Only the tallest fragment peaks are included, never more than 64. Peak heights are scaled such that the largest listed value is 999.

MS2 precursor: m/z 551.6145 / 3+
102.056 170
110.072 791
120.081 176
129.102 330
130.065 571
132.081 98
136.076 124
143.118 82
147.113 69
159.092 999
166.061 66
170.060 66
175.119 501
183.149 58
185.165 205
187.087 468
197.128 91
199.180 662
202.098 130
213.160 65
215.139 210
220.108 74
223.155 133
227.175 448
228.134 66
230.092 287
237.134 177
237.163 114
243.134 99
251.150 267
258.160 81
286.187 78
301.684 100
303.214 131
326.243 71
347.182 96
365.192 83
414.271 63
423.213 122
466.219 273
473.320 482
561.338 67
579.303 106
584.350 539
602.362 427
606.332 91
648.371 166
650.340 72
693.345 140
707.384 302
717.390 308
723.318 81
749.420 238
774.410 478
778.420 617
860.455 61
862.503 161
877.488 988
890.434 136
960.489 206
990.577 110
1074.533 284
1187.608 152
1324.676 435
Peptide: (+43.01)-WVHLNWGDEGLKR [0.85]
Modified residues: carbamylation on the N-terminus; Molecular formula: C75H109N23O20; Mass error: -0.2 ppm; Intensity explained: 51%; Bonds covered: 11 of 12; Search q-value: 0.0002; Organism: Homo sapiens; Measured neutral mass: 1651.822 Da; Order not shown by the fragments: G10-L11
Assignments:
102.056 170 E immonium
110.072 791 H immonium
120.081 176 ?
129.102 330 ?
130.065 571 ?
132.081 98 ?
136.076 124 ?
143.118 82 ?
147.113 69 ?
159.092 999 W immonium
166.061 66 ?
170.060 66 ?
175.119 501 y(1)
183.149 58 ?
185.165 205 ?
187.087 468 ?
197.128 91 ?
199.180 662 ?
202.098 130 a(1)
213.160 65 ?
215.139 210 ?
220.108 74 ?
223.155 133 HL-CO internal
227.175 448 ?
228.134 66 LN internal
230.092 287 b(1)
237.134 177 VH internal
237.163 114 y(4)^2
243.134 99 ?
251.150 267 HL internal
258.160 81 ?
286.187 78 y(2)-NH3
301.684 100 y(5)^2
303.214 131 y(2)
326.243 71 ?
347.182 96 ?
365.192 83 HLN internal
414.271 63 ?
423.213 122 ?
466.219 273 b(3)
473.320 482 y(4)
561.338 67 ?
579.303 106 b(4)
584.350 539 y(5)-H2O
602.362 427 y(5)
606.332 91 ?
648.371 166 ?
650.340 72 ?
693.345 140 b(5)
707.384 302 ?
717.390 308 y(6)
723.318 81 ?
749.420 238 ?
774.410 478 y(7)
778.420 617 ?
860.455 61 ?
862.503 161 ?
877.488 988 ?
890.434 136 ?
960.489 206 y(8)
990.577 110 ?
1074.533 284 y(9)
1187.608 152 y(10)
1324.676 435 y(11)

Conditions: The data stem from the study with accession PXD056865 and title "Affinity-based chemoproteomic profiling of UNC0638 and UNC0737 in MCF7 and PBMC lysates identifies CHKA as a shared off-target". Sample origin: Homo sapiens. The digestion used trypsin. The measurements were made on Q Exactive. Multiply charged fragments may be listed at their singly charged m/z, since the data were charge-deconvoluted.